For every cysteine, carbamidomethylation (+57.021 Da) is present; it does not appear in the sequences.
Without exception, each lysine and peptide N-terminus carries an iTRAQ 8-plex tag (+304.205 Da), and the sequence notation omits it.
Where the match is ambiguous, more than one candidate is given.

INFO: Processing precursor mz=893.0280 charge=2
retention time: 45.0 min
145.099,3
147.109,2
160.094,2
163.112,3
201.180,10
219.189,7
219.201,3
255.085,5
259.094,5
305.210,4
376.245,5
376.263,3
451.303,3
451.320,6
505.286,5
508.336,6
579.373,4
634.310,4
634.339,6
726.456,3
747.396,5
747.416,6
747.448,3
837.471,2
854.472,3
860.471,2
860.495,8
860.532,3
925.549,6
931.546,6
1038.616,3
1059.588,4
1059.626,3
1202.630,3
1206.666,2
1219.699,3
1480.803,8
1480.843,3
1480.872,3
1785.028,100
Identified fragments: 451.320 = y1, 508.336 = y2, 579.373 = y3, 726.456 = y4, 925.549 = y6, 1038.616 = y7, 376.245 = b1, 505.286 = b2, 634.339 = b3, 747.416 = b4, 860.495 = b5, 931.546 = b6, 1059.588 = b7, 1206.666 = b8, 837.471 = y5-NH3, 1785.028 = p, 305.210 = tag ion
Match: AEELLAQFAGK
Estimated confidence: 0.99
PTMs: only the fixed ones | Molecular formula: C67[13C]14H133N19[15N]2O23 | Calculated monoisotopic mass: 1784.0294 Da | Precursor error: +6.8 ppm | Matched intensity: 66% | Bonds covered: 10 of 10 | Observed mass: 1784.041 Da | Order not fixed by the main ion series: none

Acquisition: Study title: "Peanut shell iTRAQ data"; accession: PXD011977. In terms of species, the sample is from Arachis hypogaea. Recorded for this sample: run type: fraction series; material: shell; extract: high-pH reversed-phase peptide fraction; itraq channels: mixed treatment conditions. Proteolytic enzyme: trypsin. Instrument used: TripleTOF 5600.